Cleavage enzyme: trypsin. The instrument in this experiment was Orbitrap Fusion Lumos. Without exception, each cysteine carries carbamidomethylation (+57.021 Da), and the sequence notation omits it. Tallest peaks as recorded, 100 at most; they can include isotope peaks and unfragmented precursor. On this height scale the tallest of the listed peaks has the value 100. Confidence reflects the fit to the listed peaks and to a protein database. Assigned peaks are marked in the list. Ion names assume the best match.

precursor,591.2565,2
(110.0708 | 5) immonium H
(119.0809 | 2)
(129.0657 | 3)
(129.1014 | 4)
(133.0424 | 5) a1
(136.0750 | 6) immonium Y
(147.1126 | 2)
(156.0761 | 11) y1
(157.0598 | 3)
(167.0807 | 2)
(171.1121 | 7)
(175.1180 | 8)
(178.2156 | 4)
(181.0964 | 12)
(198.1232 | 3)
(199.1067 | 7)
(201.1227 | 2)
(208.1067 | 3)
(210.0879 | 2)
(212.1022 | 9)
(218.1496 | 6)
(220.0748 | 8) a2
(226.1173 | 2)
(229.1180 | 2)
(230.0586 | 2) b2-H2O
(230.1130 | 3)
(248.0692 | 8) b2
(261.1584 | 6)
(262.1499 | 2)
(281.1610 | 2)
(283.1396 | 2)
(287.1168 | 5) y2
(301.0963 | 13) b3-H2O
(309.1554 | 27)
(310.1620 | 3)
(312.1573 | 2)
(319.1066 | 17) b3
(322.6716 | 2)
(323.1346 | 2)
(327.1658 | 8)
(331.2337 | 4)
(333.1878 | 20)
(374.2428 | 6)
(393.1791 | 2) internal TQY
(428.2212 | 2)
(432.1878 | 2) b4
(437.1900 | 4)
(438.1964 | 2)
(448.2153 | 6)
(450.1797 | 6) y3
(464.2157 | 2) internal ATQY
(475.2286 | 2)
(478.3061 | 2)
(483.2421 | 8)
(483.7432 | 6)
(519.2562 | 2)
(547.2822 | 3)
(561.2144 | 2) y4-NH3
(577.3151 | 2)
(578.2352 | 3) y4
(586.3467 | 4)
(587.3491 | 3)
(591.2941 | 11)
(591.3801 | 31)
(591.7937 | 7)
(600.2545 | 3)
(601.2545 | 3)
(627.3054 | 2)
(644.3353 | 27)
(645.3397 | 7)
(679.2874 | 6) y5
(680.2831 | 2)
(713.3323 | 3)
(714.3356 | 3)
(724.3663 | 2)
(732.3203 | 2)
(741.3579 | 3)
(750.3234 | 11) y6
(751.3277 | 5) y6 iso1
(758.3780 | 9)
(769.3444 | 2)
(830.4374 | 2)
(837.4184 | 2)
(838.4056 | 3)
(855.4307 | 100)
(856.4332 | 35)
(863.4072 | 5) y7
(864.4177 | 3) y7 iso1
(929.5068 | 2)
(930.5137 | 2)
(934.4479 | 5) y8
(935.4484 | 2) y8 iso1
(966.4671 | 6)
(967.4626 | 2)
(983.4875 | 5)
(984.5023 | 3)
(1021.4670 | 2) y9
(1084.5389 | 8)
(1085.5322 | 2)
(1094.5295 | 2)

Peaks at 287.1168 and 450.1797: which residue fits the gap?
With a residue mass of 163.0633, tyrosine (Y) matches the gap of 163.0629.

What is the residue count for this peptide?
Its length is 10 residues.

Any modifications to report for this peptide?
No, none.

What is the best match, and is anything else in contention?
1. CSALATQYMH [0.99]

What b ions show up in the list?
b2, b3 and b4.